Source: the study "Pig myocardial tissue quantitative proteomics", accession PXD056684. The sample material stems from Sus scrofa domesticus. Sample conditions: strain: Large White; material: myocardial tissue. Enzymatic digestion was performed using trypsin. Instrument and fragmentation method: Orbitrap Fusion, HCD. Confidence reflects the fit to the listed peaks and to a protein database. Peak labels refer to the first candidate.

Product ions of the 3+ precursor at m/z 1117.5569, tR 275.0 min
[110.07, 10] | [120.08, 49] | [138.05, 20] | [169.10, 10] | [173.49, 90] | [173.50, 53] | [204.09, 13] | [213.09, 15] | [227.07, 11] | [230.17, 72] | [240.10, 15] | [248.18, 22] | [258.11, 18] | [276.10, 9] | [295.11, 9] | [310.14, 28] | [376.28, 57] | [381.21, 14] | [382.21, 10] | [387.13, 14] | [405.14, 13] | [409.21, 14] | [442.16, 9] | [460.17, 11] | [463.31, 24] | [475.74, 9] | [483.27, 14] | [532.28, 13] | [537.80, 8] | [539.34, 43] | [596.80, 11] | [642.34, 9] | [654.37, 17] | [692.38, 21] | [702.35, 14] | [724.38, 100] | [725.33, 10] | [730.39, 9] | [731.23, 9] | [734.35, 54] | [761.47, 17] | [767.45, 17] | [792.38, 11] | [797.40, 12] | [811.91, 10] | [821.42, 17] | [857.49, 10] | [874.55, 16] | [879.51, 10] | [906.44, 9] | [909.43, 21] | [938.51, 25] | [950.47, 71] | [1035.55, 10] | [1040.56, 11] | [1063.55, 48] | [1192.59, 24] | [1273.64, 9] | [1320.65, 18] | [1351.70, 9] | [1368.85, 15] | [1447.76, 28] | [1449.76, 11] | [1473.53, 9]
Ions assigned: 376.28 (y1 +K(tmt)), 539.34 (y2 +Y), 654.37 (y3 +D), 767.45 (y4 +L), 938.51 (y6 +GN), 1447.76 (y11), 724.38 (y11 2+), 692.38 (b3 +(tmt)-FSK(succ)), 821.42 (b4 +E), 950.47 (b5 +E), 475.74 (b5 2+), 1063.55 (b6 +I), 532.28 (b6 2+), 1192.59 (b7 +E), 596.80 (b7 2+), 1320.65 (b8 +Q), 734.35 (b9 2+ +M(ox)), 1035.55 (a6), 213.09 (internal PD), 240.10 (internal EQ-H2O), 258.11 (internal EQ), 276.10 (internal QM(ox)), 295.11 (internal M(ox)F), 310.14 (internal PPD), 387.13 (internal EQM(ox)-H2O), 405.14 (internal EQM(ox)), 409.21 (internal PPDV), 120.08 (imm(F)), 230.17 (whole tag)
Sequence: (tmt)-FSK(succ)EEIEQM(ox)FAAFPPDVTGNLDYK(tmt)
Match confidence: 90%
Calculated mass: 3349.6470 Da; Precursor mass error: +0.6 ppm; Neutral mass: 3349.649 Da; Order not fixed by the main ion series: F1-K3, F10-F13, P14-T18, G19-N20